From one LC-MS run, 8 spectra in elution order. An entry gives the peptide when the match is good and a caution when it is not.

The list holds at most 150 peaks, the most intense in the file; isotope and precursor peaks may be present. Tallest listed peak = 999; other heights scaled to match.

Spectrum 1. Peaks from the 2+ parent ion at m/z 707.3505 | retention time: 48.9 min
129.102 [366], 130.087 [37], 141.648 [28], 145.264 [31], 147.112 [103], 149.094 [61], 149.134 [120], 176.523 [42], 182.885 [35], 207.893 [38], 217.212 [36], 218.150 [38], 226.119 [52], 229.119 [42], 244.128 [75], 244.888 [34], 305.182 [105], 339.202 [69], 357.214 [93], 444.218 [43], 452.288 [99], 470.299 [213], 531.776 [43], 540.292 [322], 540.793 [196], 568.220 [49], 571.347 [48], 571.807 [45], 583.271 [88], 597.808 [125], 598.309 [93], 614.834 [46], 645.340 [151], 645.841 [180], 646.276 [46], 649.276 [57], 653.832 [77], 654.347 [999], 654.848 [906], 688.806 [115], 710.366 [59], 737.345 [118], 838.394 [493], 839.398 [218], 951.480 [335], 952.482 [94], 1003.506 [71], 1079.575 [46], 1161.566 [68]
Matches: no reliable match

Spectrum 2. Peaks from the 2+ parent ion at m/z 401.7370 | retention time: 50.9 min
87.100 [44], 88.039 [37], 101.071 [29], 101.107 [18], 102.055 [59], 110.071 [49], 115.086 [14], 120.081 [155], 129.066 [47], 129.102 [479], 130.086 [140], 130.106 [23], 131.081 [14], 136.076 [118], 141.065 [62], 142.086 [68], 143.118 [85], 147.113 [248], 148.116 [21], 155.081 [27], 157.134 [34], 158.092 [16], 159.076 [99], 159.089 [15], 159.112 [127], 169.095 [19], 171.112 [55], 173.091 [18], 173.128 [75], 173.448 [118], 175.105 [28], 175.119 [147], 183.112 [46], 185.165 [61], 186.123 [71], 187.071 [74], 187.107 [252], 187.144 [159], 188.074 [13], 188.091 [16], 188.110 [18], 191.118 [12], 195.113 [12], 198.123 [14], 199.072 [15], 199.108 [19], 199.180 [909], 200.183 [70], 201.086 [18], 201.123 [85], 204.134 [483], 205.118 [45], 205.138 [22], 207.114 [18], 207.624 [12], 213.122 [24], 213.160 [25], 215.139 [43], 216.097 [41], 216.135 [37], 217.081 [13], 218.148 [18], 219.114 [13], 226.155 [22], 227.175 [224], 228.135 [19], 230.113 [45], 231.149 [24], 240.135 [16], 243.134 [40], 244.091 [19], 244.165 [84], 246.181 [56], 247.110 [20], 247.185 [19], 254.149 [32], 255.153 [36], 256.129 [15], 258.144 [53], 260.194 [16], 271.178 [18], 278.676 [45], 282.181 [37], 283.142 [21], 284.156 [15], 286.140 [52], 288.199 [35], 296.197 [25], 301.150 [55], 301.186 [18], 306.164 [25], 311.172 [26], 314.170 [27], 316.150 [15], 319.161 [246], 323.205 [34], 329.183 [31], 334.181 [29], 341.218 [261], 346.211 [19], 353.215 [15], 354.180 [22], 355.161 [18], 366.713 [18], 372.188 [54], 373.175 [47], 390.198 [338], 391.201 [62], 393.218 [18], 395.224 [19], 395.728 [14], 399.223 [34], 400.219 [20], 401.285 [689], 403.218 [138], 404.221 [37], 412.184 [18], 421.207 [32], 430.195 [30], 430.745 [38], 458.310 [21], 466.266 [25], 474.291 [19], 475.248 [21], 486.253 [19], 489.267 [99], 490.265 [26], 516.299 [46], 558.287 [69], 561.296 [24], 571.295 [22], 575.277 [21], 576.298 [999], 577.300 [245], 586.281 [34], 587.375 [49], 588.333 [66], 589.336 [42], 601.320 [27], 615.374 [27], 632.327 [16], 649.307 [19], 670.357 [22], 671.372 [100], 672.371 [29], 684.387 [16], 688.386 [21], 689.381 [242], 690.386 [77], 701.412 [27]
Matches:
  ILSVADGK	0.99
Backbone bonds with an ion: 7 of 7 | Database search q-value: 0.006 | Protein's organism: [Clostridium] asparagiforme | Order not fixed by the main ion series: none
Matched peaks: imm D 88.039, imm K 101.107, y1-H2O+ 129.102, y1-NH3+ 130.086, y1-H2O+ 13C 130.106, int(VA-CO) 143.118, y1+ 147.113, y1+ 13C 148.116, int(AD-CO) 159.076, int(VA) 171.112, int(LS-CO) 173.128, int(LS-H2O) 183.112, y2-H2O+ 186.123, int(AD) 187.071, y2-NH3+ 187.107, int(AD) 13C 188.074, a2+ 199.180, a2+ 13C 200.183, int(LS) 201.123, y2+ 204.134, y2+ 13C 205.138, b2+ 227.175, int(SVA-H2O) 240.135, int(ADG) 244.091, int(SVA) 258.144, int(VAD) 286.140, b3-H2O+ 296.197, y3-H2O+ 301.150, y3+ 319.161, y4-H2O+ 372.188, y4-NH3+ 373.175, y4+ 390.198, y4+ 13C 391.201, y5+ 489.267, y6-H2O+ 558.287, y6+ 576.298, y6+ 13C 577.300, y7-H2O+ 671.372, y7-H2O+ 13C 672.371, y7+ 689.381, y7+ 13C 690.386

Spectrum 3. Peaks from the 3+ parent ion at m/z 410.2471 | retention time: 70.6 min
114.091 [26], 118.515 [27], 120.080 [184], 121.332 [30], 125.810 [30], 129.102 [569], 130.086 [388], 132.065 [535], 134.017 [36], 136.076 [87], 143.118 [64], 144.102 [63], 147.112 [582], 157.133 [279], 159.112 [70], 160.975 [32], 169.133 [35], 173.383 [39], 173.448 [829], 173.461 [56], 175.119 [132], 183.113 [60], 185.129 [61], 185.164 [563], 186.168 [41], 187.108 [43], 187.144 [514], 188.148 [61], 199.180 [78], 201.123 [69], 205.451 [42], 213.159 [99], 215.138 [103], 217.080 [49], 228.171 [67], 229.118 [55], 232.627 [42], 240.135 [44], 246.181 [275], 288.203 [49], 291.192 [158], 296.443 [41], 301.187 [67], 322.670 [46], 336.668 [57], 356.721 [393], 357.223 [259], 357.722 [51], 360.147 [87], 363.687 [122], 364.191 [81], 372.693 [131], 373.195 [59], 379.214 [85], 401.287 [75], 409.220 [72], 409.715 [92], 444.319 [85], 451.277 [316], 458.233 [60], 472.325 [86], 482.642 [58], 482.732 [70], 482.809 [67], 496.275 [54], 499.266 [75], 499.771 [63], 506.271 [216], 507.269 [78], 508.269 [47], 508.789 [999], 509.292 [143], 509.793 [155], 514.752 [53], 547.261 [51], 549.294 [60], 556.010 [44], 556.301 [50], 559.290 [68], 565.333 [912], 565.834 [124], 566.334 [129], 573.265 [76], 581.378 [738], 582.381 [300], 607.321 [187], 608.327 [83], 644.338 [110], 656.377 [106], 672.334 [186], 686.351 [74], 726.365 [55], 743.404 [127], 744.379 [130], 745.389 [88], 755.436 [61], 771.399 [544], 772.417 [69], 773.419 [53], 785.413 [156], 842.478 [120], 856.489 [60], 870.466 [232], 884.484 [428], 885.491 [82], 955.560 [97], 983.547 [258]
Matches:
  VLDSVRDVVVK	0.95
Backbone bonds with an ion: 7 of 10 | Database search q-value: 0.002 | Protein's organism: Enterocloster hominis | Order not fixed by the main ion series: S4-D7
Matched peaks: y1-H2O+ 129.102, y1-NH3+ 130.086, y1+ 147.112, a2+ 185.164, a2+ 13C 186.168, b2+ 213.159, y2-H2O+ 228.171, y2+ 246.181, y8+++ 301.187, y4+ 444.319, y8++ 451.277, int(DSVR) 458.233, b5-H2O+ 496.275, y9++ 508.789, y9++ 13C 509.292, y9++ 13C2 509.793, y10++ 565.333, y10++ 13C 565.834, y10++ 13C2 566.334, b7+ 785.413, a8+ 856.489, b8+ 884.484, b8+ 13C 885.491, a9+ 955.560, b9+ 983.547

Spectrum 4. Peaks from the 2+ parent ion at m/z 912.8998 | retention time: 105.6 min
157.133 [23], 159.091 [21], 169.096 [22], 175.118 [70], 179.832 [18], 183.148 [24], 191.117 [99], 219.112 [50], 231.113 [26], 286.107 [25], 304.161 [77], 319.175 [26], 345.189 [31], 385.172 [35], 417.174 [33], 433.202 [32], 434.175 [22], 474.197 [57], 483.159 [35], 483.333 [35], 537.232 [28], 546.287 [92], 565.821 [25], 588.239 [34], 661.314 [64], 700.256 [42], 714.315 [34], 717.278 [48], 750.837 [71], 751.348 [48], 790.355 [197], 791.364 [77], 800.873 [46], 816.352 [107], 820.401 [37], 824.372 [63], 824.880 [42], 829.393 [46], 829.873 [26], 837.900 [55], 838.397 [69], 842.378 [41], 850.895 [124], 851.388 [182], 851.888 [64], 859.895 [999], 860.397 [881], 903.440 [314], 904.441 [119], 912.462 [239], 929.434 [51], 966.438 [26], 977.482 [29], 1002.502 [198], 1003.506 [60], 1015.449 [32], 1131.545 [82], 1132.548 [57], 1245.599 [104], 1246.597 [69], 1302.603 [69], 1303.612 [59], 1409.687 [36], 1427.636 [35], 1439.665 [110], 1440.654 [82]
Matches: not identified

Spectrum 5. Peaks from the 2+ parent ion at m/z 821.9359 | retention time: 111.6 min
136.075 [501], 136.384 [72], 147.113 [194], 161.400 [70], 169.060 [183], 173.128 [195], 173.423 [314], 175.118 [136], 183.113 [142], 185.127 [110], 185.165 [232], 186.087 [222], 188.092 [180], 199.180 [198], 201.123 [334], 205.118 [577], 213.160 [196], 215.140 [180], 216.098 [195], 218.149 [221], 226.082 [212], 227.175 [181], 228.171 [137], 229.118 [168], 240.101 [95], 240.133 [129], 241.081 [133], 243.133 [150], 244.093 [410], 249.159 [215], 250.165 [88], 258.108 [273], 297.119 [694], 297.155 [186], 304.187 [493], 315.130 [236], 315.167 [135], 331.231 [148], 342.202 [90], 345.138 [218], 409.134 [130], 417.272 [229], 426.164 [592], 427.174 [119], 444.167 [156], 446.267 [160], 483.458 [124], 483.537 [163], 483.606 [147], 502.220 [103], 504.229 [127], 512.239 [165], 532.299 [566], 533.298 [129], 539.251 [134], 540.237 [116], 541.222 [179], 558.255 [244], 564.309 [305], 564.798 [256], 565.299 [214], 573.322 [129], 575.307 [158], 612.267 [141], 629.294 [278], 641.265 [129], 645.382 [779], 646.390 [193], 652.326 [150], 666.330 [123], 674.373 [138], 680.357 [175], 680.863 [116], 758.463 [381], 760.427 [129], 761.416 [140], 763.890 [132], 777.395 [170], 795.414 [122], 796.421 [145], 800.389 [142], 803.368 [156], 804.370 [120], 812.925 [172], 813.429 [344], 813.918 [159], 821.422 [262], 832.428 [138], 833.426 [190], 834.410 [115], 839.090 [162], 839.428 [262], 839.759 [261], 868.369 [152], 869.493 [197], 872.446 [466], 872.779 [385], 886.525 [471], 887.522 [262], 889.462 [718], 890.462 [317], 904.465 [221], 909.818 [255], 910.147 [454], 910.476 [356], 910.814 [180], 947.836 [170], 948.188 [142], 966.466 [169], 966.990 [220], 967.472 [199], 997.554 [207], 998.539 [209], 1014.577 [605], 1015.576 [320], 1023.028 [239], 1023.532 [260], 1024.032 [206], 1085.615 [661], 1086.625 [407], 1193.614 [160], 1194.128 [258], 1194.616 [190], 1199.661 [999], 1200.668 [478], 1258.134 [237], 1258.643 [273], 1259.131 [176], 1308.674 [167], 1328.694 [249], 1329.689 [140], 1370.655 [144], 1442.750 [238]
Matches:
  DIEAIRAAEVEDLAK	0.55
Matched peaks: y1+ 147.113, a2+ 201.123, y2+ 218.149, b2+ 229.118, y3+ 331.231, y4+ 446.267, y5+ 575.307, y6+ 674.373, precursor-H2O++ 812.925, precursor-NH3++ 813.429

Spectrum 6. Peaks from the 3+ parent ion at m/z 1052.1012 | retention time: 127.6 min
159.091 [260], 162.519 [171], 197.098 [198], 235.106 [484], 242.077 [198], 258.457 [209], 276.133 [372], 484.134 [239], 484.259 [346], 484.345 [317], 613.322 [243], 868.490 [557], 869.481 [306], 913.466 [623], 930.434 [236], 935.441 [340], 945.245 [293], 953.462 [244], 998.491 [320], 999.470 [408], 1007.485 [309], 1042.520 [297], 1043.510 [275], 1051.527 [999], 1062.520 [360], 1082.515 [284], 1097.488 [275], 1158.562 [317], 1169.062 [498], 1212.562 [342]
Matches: not identified

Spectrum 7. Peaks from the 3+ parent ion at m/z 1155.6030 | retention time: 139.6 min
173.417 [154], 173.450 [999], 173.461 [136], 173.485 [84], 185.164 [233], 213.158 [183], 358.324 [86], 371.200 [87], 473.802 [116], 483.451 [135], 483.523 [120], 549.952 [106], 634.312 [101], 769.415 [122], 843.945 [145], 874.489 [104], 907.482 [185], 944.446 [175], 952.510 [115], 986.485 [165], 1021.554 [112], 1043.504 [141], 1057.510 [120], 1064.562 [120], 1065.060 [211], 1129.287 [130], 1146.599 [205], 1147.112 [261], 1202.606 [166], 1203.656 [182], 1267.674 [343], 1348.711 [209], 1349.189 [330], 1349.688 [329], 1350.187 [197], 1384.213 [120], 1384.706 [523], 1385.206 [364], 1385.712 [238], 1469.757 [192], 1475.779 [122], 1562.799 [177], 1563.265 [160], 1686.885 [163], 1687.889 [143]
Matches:
  VLEDAGLAYEIYSNIKPNPTIENVQTGVAAFK	0.60
Matched peaks: a2+ 185.164, b2+ 213.158, b8+ 769.415, y17++ 907.482, b10-H2O+ 1043.504, y20++ 1064.562, y20++ 13C 1065.060, y11-NH3+ 1146.599, y24++ 1348.711, y25++ 1384.213

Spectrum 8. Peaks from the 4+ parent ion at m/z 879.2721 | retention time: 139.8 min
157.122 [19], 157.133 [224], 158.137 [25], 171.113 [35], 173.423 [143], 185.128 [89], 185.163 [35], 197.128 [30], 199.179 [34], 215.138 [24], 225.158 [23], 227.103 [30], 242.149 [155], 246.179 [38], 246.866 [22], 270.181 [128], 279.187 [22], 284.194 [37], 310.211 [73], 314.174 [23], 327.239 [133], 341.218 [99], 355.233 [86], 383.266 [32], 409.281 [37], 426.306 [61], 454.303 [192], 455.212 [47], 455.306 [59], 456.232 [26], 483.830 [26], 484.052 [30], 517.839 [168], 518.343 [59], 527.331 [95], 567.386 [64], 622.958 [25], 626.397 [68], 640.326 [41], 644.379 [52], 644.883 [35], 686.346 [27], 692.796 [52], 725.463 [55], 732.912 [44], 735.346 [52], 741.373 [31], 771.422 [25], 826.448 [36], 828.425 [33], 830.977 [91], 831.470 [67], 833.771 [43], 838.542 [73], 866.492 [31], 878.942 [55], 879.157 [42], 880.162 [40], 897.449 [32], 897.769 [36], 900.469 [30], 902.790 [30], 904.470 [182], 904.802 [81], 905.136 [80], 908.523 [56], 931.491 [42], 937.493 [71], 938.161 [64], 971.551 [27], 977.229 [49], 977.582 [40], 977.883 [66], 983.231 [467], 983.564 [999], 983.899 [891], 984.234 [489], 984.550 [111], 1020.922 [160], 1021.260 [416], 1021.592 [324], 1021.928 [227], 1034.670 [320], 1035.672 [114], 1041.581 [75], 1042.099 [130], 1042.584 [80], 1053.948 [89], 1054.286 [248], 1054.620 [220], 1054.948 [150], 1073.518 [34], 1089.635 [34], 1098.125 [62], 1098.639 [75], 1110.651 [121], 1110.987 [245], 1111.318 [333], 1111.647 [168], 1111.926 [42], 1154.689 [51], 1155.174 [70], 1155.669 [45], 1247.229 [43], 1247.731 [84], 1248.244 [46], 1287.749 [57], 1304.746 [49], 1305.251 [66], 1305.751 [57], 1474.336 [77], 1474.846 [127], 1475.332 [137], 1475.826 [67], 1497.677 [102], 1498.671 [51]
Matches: no peptide assigned

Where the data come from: Conditions of this sample: material: cell lysate; treatment: vehicle (DMSO); time: 4 h. Peptides were generated by digestion with trypsin. Instrument: Orbitrap Fusion.